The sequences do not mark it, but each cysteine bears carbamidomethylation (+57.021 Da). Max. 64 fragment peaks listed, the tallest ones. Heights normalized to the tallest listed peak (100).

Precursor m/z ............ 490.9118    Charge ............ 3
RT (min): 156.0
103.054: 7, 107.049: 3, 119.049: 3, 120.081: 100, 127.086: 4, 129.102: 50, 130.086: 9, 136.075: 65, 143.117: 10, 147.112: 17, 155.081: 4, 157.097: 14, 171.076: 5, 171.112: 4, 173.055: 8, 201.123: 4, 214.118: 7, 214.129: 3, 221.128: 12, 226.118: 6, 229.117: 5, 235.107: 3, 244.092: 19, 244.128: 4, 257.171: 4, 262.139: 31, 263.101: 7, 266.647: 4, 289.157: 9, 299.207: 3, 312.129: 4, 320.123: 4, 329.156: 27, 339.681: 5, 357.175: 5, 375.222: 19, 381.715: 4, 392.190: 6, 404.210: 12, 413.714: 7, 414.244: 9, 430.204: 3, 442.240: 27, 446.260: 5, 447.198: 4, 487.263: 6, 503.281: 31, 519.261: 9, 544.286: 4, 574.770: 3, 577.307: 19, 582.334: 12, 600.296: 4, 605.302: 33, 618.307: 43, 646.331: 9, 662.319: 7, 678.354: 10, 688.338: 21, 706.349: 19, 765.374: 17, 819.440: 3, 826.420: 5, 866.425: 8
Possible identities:
#1 GRDIYTFDGALN(deam)K (firm, 99%)
PTMs: deamidation on N12
Formula: C65H99N17O22
Calculated monoisotopic mass: 1469.7151 Da
Mass error: -1.0 ppm
Intensity explained: 76%
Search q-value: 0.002
Protein's organism: Homo sapiens
Measured neutral mass: 1469.714 Da
Residues whose order the peaks leave open: G1-R2
Marked peaks:
147.112,y1
262.139,y2
375.222,y3
446.260,y4
503.281,y5
618.307,y6
765.374,y7
866.425,y8
214.129,b2
329.156,b3
442.240,b4
605.302,b5
706.349,b6
129.102,y1-H2O
130.086,y1-NH3
244.128,y2-H2O
600.296,y6-H2O
312.129,b3-NH3
688.338,b6-H2O
414.244,a4
577.307,a5
678.354,a6
173.055,internal DG
201.123,internal DI-CO
229.117,internal DI
235.107,internal FD-CO
244.092,internal DGA
263.101,internal FD
320.123,internal FDG
357.175,internal DGAL
120.081,imm(F)
136.075,imm(Y)

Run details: Organism of origin: Homo sapiens. Cleavage enzyme: trypsin. Spectra were acquired by HCD fragmentation; the instrument was Q Exactive.